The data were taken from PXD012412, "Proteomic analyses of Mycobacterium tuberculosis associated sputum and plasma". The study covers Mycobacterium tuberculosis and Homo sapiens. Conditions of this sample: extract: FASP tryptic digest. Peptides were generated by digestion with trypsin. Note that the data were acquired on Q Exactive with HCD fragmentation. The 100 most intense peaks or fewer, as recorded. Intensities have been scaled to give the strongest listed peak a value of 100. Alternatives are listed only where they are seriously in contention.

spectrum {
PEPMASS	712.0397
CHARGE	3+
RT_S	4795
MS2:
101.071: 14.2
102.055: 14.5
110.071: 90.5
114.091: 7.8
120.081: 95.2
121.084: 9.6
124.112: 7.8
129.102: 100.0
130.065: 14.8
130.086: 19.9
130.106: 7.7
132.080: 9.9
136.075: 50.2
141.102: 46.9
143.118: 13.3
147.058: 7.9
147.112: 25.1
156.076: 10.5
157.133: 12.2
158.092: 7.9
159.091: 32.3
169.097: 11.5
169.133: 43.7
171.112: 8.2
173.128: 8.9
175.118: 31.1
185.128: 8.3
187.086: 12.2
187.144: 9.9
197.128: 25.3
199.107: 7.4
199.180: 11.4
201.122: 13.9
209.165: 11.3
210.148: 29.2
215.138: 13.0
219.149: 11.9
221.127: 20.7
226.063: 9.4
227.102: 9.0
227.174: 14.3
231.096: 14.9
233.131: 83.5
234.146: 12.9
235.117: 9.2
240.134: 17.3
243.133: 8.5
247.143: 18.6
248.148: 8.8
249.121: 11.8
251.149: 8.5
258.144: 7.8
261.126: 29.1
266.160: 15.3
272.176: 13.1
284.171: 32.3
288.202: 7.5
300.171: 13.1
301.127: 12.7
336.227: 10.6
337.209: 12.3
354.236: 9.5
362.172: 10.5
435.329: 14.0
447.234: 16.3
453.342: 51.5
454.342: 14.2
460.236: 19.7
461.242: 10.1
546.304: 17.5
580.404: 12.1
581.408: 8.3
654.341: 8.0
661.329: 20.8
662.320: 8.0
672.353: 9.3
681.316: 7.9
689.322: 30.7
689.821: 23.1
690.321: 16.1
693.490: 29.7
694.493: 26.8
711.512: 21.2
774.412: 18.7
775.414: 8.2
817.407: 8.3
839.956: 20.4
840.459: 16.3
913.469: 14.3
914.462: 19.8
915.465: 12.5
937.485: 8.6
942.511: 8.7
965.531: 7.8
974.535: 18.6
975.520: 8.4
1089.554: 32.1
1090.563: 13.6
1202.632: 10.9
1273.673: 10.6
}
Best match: M[Oxidation]LTELEKALN[Deamidated]SIIDVYHK
How sure: firm
Other possibilities: none found
Precursor error: -2.6 ppm | Intensity explained: 37% | Cleavages seen: 12 of 17 | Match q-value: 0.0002 | Protein match: Protein S100-A8 (S100A8, P05109) | Protein positions: 1-18 | Species: Homo sapiens | Residues whose order the peaks leave open: M1-L2, E4-K7, S11-I12
Fragment annotation:
immonium E	102.055
immonium H	110.071
y1-H2O	129.102
y1-NH3	130.086
y1-H2O M+1	130.106
immonium Y	136.075
y1	147.112
b2-CH4SO	197.128
a2	233.131
b2	261.126
y2-H2O	266.160
y2	284.171
b3	362.172
y3	447.234
y4	546.304
y5	661.329
y6	774.412
y6 M+1	775.414
b8-H2O	914.462
b8-H2O M+1	915.465
y8	974.535
y9	1089.554
y9 M+1	1090.563
y10	1202.632
y11	1273.673